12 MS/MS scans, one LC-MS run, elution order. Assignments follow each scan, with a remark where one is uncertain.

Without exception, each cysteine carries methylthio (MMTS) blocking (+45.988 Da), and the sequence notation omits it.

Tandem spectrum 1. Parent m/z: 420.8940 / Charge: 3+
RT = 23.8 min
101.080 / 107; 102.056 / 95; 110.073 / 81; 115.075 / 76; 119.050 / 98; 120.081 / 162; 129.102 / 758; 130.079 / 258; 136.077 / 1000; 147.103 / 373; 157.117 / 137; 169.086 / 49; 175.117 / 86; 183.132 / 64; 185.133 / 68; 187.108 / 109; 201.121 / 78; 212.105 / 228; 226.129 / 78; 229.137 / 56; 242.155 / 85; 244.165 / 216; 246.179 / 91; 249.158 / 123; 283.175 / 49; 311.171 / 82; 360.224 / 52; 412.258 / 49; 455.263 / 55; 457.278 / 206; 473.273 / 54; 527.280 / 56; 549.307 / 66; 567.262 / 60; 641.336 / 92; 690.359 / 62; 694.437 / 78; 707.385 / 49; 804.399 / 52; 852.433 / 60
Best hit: YLREQNPNVK
Reliability: 85%
Chemical formula: C55H89N17O17 | Matched intensity: 46% | Bond coverage: 5 of 9
Fragment assignments: imm(E) (102.056), y1-H2O (129.102), imm(Y) (136.077), y2 (246.179), a2 (249.158), internal PNV (311.171), y3 (360.224), y4 (457.278), y9++ (549.307), b5 (690.359), b6 (804.399)

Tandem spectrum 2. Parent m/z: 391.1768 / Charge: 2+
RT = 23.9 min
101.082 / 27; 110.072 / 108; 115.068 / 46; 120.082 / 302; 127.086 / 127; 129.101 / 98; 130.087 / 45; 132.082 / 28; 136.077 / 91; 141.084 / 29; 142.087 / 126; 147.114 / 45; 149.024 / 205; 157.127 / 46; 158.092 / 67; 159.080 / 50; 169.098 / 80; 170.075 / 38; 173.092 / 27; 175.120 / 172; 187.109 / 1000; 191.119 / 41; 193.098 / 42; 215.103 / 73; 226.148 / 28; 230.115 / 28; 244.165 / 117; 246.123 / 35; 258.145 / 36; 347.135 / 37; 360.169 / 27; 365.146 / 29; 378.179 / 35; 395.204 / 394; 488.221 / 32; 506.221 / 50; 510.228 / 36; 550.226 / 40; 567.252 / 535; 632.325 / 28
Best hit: DVGDGYR
Reliability: 75%
Fragment assignments: imm(Y) (136.077), y1-NH3 (158.092), y1 (175.120), a2 (187.109), b2 (215.103), y3-NH3 (378.179), y3 (395.204), y4 (510.228), y5-NH3 (550.226), y5 (567.252)

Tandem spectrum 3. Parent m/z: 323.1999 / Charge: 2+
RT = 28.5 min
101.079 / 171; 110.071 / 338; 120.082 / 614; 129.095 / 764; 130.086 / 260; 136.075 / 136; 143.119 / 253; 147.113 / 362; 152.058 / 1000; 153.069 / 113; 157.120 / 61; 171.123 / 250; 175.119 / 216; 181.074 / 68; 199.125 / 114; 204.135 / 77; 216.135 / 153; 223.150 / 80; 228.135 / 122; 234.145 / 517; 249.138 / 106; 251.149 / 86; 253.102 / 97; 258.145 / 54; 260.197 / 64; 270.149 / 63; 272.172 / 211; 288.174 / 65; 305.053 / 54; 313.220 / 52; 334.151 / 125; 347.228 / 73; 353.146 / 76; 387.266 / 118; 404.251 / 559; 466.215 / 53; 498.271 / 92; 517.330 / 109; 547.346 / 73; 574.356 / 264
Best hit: AGIGLSK
Reliability: 95%
Chemical formula: C28H52N8O9 | Matched intensity: 31% | Bond coverage: 6 of 6
Fragment assignments: y1-NH3 (130.086), y1 (147.113), y2-H2O (216.135), internal GIG (228.135), y2 (234.145), internal GLS (258.145), y3 (347.228), y4 (404.251), y5 (517.330), y6 (574.356)

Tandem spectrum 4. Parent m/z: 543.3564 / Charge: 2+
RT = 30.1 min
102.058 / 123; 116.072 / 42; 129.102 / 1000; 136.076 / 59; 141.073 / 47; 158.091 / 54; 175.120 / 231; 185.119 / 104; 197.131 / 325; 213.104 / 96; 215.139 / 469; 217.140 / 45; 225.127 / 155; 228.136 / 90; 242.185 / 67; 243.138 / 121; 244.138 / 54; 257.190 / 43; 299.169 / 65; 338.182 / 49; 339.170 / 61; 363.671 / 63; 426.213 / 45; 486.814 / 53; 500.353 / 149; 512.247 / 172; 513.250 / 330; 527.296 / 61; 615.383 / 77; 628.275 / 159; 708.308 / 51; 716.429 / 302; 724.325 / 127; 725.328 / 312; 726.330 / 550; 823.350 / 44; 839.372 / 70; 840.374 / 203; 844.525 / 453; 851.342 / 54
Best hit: IKKTDLVIR
Reliability: 98%
Chemical formula: C49H92N14O13 | Matched intensity: 21% | Bond coverage: 6 of 8
Fragment assignments: y1-NH3 (158.091), y1 (175.120), b2 (242.185), y8++ (486.814), y4 (500.353), y5 (615.383), y6 (716.429), y7 (844.525)

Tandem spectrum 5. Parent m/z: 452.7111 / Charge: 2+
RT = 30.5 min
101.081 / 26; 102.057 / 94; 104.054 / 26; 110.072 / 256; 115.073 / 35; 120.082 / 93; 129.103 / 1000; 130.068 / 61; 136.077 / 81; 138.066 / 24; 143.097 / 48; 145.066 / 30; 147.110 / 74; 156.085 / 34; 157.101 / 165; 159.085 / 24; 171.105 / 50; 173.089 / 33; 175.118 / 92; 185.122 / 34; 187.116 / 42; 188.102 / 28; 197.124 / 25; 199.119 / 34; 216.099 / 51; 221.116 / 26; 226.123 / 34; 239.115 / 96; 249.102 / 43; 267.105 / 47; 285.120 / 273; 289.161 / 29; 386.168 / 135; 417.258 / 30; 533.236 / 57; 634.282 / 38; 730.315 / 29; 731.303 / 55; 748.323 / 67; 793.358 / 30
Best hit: no peptide assigned

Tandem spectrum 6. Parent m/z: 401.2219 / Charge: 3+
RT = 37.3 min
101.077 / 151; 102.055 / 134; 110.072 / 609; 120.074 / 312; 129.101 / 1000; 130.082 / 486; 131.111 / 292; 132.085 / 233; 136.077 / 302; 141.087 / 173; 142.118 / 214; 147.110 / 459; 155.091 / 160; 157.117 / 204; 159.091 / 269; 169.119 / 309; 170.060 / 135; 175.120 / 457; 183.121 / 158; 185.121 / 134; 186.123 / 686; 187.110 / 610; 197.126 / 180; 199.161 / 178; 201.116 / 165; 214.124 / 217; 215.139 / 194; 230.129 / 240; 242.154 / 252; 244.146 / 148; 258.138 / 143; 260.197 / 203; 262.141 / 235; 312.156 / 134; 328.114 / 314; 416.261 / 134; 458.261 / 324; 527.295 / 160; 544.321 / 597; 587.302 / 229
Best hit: KIMELEVPDK
Reliability: 60%
Fragment assignments: imm(E) (102.055), y1-H2O (129.101), y1 (147.110), y2 (262.141), y4 (458.261), y5 (587.302)

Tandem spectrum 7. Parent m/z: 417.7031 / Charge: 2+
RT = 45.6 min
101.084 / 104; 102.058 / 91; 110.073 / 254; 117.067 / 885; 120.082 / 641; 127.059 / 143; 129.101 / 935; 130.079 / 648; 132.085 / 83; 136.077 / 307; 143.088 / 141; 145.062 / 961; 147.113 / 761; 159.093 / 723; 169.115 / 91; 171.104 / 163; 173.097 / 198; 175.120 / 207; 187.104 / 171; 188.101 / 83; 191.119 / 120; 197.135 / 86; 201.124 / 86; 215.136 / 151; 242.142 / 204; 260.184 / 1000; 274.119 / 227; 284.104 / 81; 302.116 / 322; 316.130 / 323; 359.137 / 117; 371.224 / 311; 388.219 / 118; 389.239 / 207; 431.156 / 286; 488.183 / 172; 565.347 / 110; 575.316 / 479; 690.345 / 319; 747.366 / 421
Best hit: SGDWELK
Reliability: 85%
Chemical formula: C37H55N9O13 | Matched intensity: 50% | Bond coverage: 5 of 6
Fragment assignments: a2 (117.067), y1-H2O (129.101), b2 (145.062), y1 (147.113), imm(W) (159.093), internal GDW (359.137), y3-H2O (371.224), y3 (389.239), internal DWE (431.156), y4 (575.316), y5 (690.345), y6 (747.366)

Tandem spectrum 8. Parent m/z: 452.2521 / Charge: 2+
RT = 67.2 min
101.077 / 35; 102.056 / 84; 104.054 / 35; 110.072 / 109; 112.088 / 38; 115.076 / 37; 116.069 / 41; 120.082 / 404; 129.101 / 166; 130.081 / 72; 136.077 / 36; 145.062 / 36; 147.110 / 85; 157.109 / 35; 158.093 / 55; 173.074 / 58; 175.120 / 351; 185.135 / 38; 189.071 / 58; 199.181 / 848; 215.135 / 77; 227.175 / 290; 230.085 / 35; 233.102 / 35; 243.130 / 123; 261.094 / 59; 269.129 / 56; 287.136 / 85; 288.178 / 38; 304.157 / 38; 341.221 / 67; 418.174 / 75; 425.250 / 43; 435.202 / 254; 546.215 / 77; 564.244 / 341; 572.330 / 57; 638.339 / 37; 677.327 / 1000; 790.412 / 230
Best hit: LLLEMER
Reliability: 98%
Chemical formula: C39H70N10O12S | Matched intensity: 66% | Bond coverage: 5 of 6
Fragment assignments: imm(E) (102.056), imm(M) (104.054), imm(R-NH3) (112.088), y1-H2O (157.109), y1-NH3 (158.093), y1 (175.120), a2 (199.181), b2 (227.175), y2-NH3 (287.136), y3-NH3 (418.174), y3 (435.202), y4 (564.244), y5 (677.327), y6 (790.412)

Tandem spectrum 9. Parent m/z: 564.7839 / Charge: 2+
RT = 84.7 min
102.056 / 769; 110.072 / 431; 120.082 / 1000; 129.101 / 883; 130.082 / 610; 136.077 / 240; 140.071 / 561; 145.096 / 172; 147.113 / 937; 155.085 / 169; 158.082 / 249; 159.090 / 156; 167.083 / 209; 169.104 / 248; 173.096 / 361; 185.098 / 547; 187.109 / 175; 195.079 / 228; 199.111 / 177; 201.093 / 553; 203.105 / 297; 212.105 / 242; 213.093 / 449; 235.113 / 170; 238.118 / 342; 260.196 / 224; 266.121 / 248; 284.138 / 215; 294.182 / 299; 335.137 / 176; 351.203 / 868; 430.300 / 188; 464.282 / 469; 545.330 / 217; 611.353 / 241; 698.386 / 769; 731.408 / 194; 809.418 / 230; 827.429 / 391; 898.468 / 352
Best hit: ETAESFLGFK
Reliability: 99%
Chemical formula: C52H77N11O17 | Matched intensity: 49% | Bond coverage: 8 of 9
Fragment assignments: a1 (102.056), imm(F) (120.082), y1-H2O (129.101), y1 (147.113), a2 (203.105), y2 (294.182), y3 (351.203), y4 (464.282), y5 (611.353), y6 (698.386), y7-H2O (809.418), y7 (827.429), y8 (898.468)

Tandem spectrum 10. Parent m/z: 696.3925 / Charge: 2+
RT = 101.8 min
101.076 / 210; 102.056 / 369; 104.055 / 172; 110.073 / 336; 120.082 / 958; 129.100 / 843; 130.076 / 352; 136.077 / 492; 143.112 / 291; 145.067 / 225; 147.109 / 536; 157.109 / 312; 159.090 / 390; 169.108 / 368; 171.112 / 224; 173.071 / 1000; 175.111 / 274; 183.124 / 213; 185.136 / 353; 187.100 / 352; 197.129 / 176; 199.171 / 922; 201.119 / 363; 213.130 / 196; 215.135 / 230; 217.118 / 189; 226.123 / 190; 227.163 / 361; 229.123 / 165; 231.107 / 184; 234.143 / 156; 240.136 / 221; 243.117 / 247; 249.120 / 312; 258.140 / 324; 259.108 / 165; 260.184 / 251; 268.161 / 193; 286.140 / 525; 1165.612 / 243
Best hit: LLSGLQDIEYLK
Reliability: 60%
Fragment assignments: imm(E) (102.056), imm(Y) (136.077), y10 (1165.612)

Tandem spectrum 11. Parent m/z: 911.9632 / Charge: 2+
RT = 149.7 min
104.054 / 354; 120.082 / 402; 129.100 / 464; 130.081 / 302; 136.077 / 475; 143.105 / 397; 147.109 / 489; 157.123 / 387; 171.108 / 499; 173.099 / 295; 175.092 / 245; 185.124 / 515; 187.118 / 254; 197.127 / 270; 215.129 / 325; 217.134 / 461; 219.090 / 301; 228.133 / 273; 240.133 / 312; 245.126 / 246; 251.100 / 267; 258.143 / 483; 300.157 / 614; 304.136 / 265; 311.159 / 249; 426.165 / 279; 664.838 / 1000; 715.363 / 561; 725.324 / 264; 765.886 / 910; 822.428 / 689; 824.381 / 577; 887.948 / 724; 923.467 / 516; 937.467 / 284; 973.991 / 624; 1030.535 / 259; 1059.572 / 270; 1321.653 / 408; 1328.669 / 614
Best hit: VASMIDFDEEIAEILK
Reliability: 60%
Fragment assignments: imm(M) (104.054), imm(F) (120.082), b3-H2O (240.133), b3 (258.143), y9 (1059.572), y11 (1321.653)

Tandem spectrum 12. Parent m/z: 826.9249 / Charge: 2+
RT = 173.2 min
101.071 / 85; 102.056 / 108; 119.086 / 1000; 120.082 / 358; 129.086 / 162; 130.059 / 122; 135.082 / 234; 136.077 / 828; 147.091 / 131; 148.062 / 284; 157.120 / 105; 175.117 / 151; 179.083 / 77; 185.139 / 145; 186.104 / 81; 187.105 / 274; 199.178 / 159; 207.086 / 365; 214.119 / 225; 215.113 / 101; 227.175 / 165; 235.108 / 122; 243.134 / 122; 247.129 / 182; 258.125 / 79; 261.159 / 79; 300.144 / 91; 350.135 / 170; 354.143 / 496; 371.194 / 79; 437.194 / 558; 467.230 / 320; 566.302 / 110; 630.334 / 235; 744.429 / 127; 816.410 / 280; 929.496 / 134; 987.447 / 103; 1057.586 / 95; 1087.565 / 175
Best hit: LIIEQFLEAYADVE
Reliability: 80%
Fragment assignments: imm(Q) (101.071), imm(E) (102.056), imm(F) (120.082), imm(Y) (136.077), y1 (148.062), a2 (199.178), b2 (227.175), y2 (247.129), internal YAD (350.135), internal IEQ (371.194), b6 (744.429), b9 (1057.586)

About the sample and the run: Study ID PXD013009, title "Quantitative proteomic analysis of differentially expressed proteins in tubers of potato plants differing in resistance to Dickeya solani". The biological source of the sample is Solanum tuberosum. Lyophilized tuber tissue solubilized in ammonium bicarbonate/SDS, acetone precipitated, Lys-C and trypsin digested; nanoACQUITY BEH C18 nano-LC (5-35% acetonitrile, 180 min) coupled to Q Exactive, data-dependent MS/MS. Sample details: material: tuber tissue. The protein sample was treated with trypsin for digestion. The spectra were recorded on Q Exactive.